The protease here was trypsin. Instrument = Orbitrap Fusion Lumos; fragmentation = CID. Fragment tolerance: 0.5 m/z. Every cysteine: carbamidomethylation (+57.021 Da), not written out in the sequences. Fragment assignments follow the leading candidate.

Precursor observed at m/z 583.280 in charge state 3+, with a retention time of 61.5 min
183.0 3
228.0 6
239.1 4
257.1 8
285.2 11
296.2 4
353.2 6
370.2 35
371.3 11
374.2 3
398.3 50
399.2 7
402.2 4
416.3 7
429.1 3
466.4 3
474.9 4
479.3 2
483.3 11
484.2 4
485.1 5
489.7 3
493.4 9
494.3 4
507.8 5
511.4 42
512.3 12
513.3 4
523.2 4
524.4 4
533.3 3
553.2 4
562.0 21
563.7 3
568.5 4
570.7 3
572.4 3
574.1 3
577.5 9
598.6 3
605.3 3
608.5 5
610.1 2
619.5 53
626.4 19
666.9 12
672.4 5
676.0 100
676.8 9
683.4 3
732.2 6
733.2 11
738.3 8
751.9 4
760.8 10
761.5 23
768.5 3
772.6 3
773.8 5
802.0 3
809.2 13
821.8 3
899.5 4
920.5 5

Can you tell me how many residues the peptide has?
It contains 16 residues.

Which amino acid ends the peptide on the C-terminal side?
Arginine, R.

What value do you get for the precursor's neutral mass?
With 1.00728 as the proton mass, (m/z − 1.00728) × 3 = 1746.818 Da.

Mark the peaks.
285.2 → b4
370.2 → a5
398.3 → b5
399.2 → b5 13C
493.4 → b6-18
511.4 → b6
512.3 → b6 13C
533.3 → y8^2+
562.0 → y9^2+
577.5 → parent-18^3+
619.5 → y10^2+
626.4 → b7
666.9 → y11-18^2+
676.0 → y11^2+
683.4 → b8
760.8 → y13^2+
899.5 → b10-18

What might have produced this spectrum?
GGLGLLDGSFCPHFDR (firm, 99%)

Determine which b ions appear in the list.
b4, b5, b6, b7 and b8.

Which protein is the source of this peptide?
Peptidase S51 (H641_06925, U1FAE4), residues 151 to 166; the same sequence is also encoded elsewhere (other genes: 1).

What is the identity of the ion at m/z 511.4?
Peak m/z 511.4 -> b6: the first 6 residues (GGLGLL), charge 1+.

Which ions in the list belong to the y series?
y8, y9, y10, y11 and y13.